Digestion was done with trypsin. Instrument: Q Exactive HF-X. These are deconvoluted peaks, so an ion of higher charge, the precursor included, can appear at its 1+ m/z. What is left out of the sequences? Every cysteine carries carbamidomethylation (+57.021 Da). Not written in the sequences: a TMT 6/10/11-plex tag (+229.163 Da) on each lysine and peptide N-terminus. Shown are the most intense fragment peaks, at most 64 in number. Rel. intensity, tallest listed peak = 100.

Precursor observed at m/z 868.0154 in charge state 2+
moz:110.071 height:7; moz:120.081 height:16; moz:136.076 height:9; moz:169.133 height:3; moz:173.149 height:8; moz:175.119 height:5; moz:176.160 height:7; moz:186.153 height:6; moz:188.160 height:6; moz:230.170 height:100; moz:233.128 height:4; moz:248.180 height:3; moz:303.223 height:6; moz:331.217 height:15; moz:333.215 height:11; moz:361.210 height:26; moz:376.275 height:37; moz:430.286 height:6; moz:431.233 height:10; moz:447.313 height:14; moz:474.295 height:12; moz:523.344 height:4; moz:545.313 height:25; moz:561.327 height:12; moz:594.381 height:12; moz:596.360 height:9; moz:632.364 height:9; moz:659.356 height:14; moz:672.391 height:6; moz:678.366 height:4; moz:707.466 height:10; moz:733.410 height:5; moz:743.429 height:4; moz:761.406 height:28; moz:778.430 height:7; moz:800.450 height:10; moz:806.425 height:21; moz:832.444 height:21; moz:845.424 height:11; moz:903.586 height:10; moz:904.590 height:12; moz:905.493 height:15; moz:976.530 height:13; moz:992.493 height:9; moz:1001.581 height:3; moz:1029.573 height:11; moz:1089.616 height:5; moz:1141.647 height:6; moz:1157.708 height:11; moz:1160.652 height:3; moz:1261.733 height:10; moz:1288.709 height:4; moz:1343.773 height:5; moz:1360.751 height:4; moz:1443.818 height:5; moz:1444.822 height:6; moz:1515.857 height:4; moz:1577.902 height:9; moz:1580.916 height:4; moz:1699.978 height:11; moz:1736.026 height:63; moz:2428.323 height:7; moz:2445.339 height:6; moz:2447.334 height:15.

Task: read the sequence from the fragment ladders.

At charge 2+, a precursor m/z of 868.0154 gives a neutral mass of 1734.016 Da.

The y ladder begins at 19.018 (water plus a proton) and is read from the C-terminus:
y1 376.275: +357.257 = K(+229.16)
y2 447.313: +71.038 = A
y3 594.381: +147.068 = F
y4 707.466: +113.085 = L/I
y6 903.586: +196.120 = possibly P + V
y? 1261.733: +358.147 = a gap, not read here
Gap between the last y ion and the whole peptide (MH+): 473.29 = possibly F + P, or L/I + M, after taking off the terminal +229.16

The b-ion series, read from the N-terminus, with a start of 1.007 (one proton):
b1 361.210: +360.203 = M with the terminal +229.16
b2 474.295: +113.085 = L/I
b3 561.327: +87.032 = S
b4 632.364: +71.037 = A
b5 761.406: +129.042 = E
b6 832.444: +71.038 = A
b? 1141.647: +309.203 = a gap, not read here
b? 1288.709: +147.062 = F
What remains between the final b ion and the whole peptide (MH+, less water)? 428.30 = possibly A + K(+229.16)

Combined: MLSAEA[196.120]LFAK. These steps give only the mass of each gap. L is written for L/I.

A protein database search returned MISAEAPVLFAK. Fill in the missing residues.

The gap of 196.120 is PV, calculated 196.121.
The whole peptide comes to 1734.016 Da, against 1734.016 measured.

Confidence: 99%
Annotation: 120.08 (immonium F) | 230.17 (cleaved tag) | 333.22 (a1) | 361.21 (b1) | 376.28 (y1) | 430.29 (y2-NH3) | 447.31 (y2) | 474.30 (b2) | 561.33 (b3) | 594.38 (y3) | 632.36 (b4) | 707.47 (y4) | 733.41 (a5) | 761.41 (b5) | 832.44 (b6) | 903.59 (y6) | 1141.65 (b9) | 1261.73 (y10) | 1288.71 (b10)